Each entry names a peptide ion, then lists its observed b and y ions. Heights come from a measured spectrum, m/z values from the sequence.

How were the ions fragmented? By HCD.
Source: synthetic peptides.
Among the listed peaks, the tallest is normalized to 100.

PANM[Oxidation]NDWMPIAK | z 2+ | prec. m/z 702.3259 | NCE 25
<pre>
147.1128 [16] y1
169.0972 [14] b2
218.1499 [37] y2
283.1401 [15] b3
331.2340 [4] y3
428.2867 [100] y4
430.1755 [9] b4
544.2184 [2] b5
559.3272 [16] y5
618.2810 [29] y10++
653.7996 [8] y11++
659.2454 [19] b6
745.4066 [21] y6
845.3246 [11] b7
860.4335 [9] y7
974.4764 [17] y8
976.3652 [43] b8
1073.4180 [1] b9
1121.5118 [8] y9
1186.5020 [11] b10
1235.5547 [14] y10
1257.5391 [6] b11
1306.5918 [6] y11
</pre>

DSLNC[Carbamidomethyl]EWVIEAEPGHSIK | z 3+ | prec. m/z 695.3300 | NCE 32
<pre>
147.1128 [16] y1
203.0663 [21] b2
260.1969 [4] y2
319.6847 [24] y6++
347.2289 [6] y3
430.1932 [4] b4
541.3093 [3] y5
638.3621 [100] y6
767.4046 [18] y7
838.4418 [51] y8
884.9198 [5] y15++
905.3458 [6] b7
967.4843 [60] y9
1004.4142 [6] b8
1080.5684 [61] y10
1179.6368 [26] y11
</pre>

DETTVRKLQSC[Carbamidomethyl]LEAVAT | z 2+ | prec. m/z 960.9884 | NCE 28
<pre>
120.0655 [1] y1
191.1026 [3] y2
245.0768 [7] b2
290.1711 [1] y3
346.1245 [4] b3
447.1722 [4] b4
546.2406 [3] b5
659.8246 [3] b11++
688.3718 [1] y12++
702.3417 [16] b6
716.3666 [8] b12++
763.3655 [1] y7
780.8879 [36] b13++
816.4065 [100] b14++
830.4366 [12] b7
838.9536 [3] y15++
865.9407 [96] b15++
901.4593 [58] b16++
903.4749 [5] y16++
943.5208 [11] b8
1071.5793 [17] b9
1158.6113 [4] b10
1431.7261 [2] b12
</pre>

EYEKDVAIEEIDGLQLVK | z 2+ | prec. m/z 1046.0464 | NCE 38
<pre>
147.1128 [55] y1
246.1812 [56] y2
293.1132 [68] b2
359.2653 [45] y3
422.1558 [20] b3
487.3239 [46] y4
550.2507 [8] b4
600.4079 [12] y5
657.4294 [100] y6
665.2777 [87] b5
746.3461 [26] b13++
764.3461 [42] b6
772.4564 [40] y7
835.3832 [23] b7
885.5404 [26] y8
948.4673 [17] b8
1014.5830 [30] y9
1077.5099 [8] b9
1143.6256 [39] y10
1206.5525 [7] b10
1256.7096 [34] y11
1327.7467 [39] y12
1426.8152 [8] y13
1541.8422 [6] y14
</pre>

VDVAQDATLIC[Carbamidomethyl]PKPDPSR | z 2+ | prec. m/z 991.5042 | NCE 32
<pre>
175.1190 [8] y1
215.1026 [13] b2
314.1711 [23] b3
359.2037 [100] y3
385.2082 [9] b4
513.2667 [4] b5
571.2834 [18] y5
628.2937 [7] b6
677.8610 [6] y12++
735.3745 [3] y13++
796.4312 [40] y7
799.4037 [3] y14++
800.3785 [4] b8
834.9223 [9] y15++
884.4565 [9] y16++
913.4625 [2] b9
941.9700 [3] y17++
956.4619 [51] y8
1026.5466 [2] b10
1069.5459 [38] y9
1182.6300 [21] y10
1283.6776 [24] y11
1354.7147 [22] y12
1469.7417 [30] y13
1597.8003 [10] y14
1623.8047 [11] b15
1668.8374 [8] y15
</pre>

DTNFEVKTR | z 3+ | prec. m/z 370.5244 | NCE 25
<pre>
175.1190 [26] y1
202.6344 [6] y3++
217.0819 [18] b2
252.1686 [35] y4++
276.1666 [25] y2
316.6899 [6] y5++
390.2242 [84] y6++
404.2616 [27] y3
447.2456 [100] y7++
497.7694 [34] y8++
503.3300 [29] y4
632.3726 [40] y5
779.4410 [8] y6
</pre>

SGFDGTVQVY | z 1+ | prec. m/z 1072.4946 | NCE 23
<pre>
182.0812 [2] y1
281.1496 [1] y2
407.1561 [2] b4
409.2082 [12] y3
464.1776 [1] b5
508.2766 [6] y4
565.2253 [9] b6
609.3243 [1] y5
664.2937 [30] b7
666.3457 [4] y6
781.3727 [3] y7
792.3522 [40] b8
891.4207 [100] b9
928.4411 [2] y8
</pre>

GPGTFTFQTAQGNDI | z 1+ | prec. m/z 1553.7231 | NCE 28
<pre>
546.2518 [40] y5
836.3937 [68] b8
846.3952 [50] y8
937.4414 [60] b9
1008.4785 [41] b10
1094.5112 [32] y10
1136.5371 [100] b11
1422.6284 [56] b14
</pre>

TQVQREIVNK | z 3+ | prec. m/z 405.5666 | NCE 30
<pre>
147.1128 [40] y1
230.1135 [32] b2
261.1557 [30] y2
360.2242 [12] y3
379.7296 [6] y6++
443.7589 [20] y7++
493.2931 [100] y8++
557.3224 [27] y9++
</pre>

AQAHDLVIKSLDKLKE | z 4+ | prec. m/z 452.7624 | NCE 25
<pre>
148.0604 [4] y1
200.1030 [15] b2
204.6031 [1] b4++
259.1708 [3] y4++
262.1166 [2] b5++
271.1401 [1] b3
276.1554 [3] y2
316.6843 [1] y5++
318.6586 [1] b6++
358.5570 [2] y9+++
368.1928 [1] b7++
373.2263 [1] y6++
389.2395 [3] y3
391.5798 [2] y10+++
408.1990 [1] b4
416.7424 [5] y7++
429.2745 [4] y11+++
467.6168 [2] y12+++
480.7899 [9] y8++
513.3031 [14] y13+++
517.3344 [3] y4
523.2260 [4] b5
536.9822 [100] y14+++
554.3297 [2] b15+++
579.6683 [12] y15+++
586.8661 [10] y10++
632.3614 [3] y5
636.3100 [5] b6
643.4081 [4] y11++
646.3539 [2] b12++
700.9216 [8] y12++
710.4014 [1] b13++
735.3784 [3] b7
745.4454 [1] y6
766.9434 [1] b14++
769.4510 [2] y13++
832.4775 [7] y7
848.4625 [1] b8
960.5724 [1] y8
</pre>

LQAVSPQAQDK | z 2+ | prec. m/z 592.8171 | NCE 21
<pre>
242.1499 [72] b2
313.1870 [27] b3
412.2554 [21] b4
499.2875 [8] b5
536.2751 [14] y10++
686.3468 [26] y6
773.3788 [50] y7
872.4472 [30] y8
943.4843 [100] y9
</pre>

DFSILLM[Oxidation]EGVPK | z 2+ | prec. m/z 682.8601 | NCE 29
<pre>
147.1128 [12] y1
244.1656 [100] y2
263.1026 [33] b2
343.2340 [9] y3
350.1347 [33] b3
400.2554 [9] y4
451.7544 [6] y8++
463.2187 [14] b4
508.2964 [2] y9++
529.2980 [11] y5
576.3028 [9] b5
676.3334 [26] y6
689.3868 [4] b6
789.4175 [52] y7
836.4222 [2] b7
902.5016 [66] y8
965.4648 [1] b8
1015.5856 [12] y9
1022.4863 [5] b9
1102.6177 [24] y10
1121.5547 [2] b10
</pre>

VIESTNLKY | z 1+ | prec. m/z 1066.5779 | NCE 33
<pre>
213.1598 [91] b2
310.1761 [84] y2
342.2024 [80] b3
423.2602 [28] y3
429.2344 [34] b4
530.2820 [17] b5
537.3031 [50] y4
638.3508 [31] y5
644.3250 [75] b6
725.3828 [55] y6
757.4091 [100] b7
854.4254 [34] y7
885.5040 [14] b8
967.5095 [12] y8
</pre>

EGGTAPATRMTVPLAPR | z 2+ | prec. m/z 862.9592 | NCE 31
<pre>
175.1190 [22] y1
272.1717 [29] y2
343.2088 [7] y3
553.3456 [38] y5
655.3741 [9] y12++
798.4379 [100] y16++
884.5023 [8] y8
1172.5729 [24] b12
1453.7468 [31] b15
</pre>